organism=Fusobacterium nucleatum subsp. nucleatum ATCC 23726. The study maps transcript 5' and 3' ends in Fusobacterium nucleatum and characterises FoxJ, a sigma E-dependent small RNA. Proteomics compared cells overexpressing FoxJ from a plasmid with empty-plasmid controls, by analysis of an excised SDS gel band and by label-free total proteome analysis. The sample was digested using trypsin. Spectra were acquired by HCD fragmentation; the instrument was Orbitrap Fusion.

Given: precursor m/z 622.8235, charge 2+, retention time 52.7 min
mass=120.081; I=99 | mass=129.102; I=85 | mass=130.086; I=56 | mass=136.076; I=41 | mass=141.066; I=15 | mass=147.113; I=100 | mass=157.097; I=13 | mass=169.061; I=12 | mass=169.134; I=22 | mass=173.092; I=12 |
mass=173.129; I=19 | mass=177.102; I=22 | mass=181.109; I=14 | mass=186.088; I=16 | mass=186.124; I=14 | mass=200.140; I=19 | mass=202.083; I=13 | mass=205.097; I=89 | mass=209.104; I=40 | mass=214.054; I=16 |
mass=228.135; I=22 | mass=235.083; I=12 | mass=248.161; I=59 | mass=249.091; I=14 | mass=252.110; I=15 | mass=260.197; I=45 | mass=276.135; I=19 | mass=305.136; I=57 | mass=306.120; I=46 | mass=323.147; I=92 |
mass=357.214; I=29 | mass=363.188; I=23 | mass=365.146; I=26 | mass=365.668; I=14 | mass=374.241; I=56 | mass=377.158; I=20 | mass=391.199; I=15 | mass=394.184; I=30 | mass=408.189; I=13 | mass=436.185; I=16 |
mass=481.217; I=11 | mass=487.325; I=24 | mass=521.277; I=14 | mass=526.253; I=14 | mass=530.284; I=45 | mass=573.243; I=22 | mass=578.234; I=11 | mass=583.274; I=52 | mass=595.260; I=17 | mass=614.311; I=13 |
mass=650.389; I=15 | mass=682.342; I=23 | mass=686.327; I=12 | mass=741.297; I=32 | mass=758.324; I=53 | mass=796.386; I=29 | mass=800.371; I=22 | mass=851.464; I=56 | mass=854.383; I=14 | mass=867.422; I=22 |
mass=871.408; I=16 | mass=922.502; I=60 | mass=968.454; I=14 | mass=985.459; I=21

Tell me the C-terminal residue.
Lysine, written K.

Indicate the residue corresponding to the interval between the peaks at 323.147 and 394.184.
Delta = 71.037; match: alanine (A) (residue mass 71.037).

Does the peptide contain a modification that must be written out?
Nope.

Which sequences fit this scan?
{"ANHASNYLNLK": 0.99}

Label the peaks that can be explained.
147.113 y1+, 323.147 b3+, 129.102 y1-H2O+, 922.502 y8+, 305.136 b3-H2O+, 851.464 y7+, 374.241 y3+, 130.086 y1-NH3+, 758.324 b7+, 306.120 b3-NH3+, 530.284 y9++, 260.197 y2+, 136.076 immonium Y, 209.104 HA internal, 741.297 b7-NH3+, 394.184 b4+, 357.214 y3-NH3+, 365.146 SNY internal, 487.325 y4+, 228.135 LN internal, 985.459 b9+, 377.158 b4-NH3+, 200.140 LN-CO internal, 595.260 b6+, 436.185 ASNY internal, 186.088 b2+, 871.408 b8+, 252.110 NH internal, 391.199 NYL internal, 650.389 y5+, 854.383 b8-NH3+, 181.109 HA-CO internal, 521.277 y9-H2O++, 202.083 SN internal, 614.311 p-NH3++, 169.061 b2-NH3+, 481.217 b5+, 578.234 b6-NH3+
Further peaks fit a co-eluting peptide: FGATANVGYDTK/2 at m/z 622.30, with 205.097 b2+, 248.161 y2+, 276.135 b3+, 363.188 y3+, 526.253 y4+, 583.274 y5+, 682.342 y6+, 796.386 y7+, 867.422 y8+